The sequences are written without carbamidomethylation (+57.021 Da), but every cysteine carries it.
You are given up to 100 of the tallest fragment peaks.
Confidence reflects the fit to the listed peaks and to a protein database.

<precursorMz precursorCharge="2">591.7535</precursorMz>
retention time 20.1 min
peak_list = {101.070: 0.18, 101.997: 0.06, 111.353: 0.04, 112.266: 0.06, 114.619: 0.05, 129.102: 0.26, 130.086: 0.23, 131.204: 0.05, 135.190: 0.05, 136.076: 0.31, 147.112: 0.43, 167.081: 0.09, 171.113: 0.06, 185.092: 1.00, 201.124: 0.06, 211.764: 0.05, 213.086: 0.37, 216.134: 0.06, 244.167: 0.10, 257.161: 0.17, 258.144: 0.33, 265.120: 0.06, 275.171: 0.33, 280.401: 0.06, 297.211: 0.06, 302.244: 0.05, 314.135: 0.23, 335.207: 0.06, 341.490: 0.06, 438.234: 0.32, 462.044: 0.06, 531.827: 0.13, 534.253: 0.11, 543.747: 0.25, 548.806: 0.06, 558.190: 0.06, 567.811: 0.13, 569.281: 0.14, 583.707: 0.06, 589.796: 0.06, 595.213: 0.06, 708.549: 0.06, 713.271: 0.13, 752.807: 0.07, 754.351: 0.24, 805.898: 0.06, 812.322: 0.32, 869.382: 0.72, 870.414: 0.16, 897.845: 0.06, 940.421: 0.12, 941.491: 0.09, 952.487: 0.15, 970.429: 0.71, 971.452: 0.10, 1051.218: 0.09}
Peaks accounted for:
- 147.11: y(1)
- 275.17: y(2)
- 438.23: y(3)
- 569.28: y(4)
- 754.35: y(6)
- 869.38: y(7)
- 970.43: y(8)
- 213.09: b(2)
- 314.14: b(3)
- 129.10: y(1)-H2O
- 130.09: y(1)-NH3
- 257.16: y(2)-H2O
- 258.14: y(2)-NH3
- 185.09: a(2)
- 101.07: imm. Q
- 136.08: imm. Y
Peptide: DPTN(deam)GQMYQK
Conf.: 90%
Other contenders: -
Chemical formula: C49H75N13O19S | Mass error: -8.3 ppm | Explained intensity: 63% | Bond coverage: 7 of 9 | Protein: Ubiquitin conjugation factor E4 A (UBE4A, Q14139) | Precursor neutral mass: 1181.492 Da | Residues the ladder does not order: D1-P2, G5-Q6

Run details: The sample analysed here came from Homo sapiens. The protease here was trypsin. MS2 fragmentation method: HCD.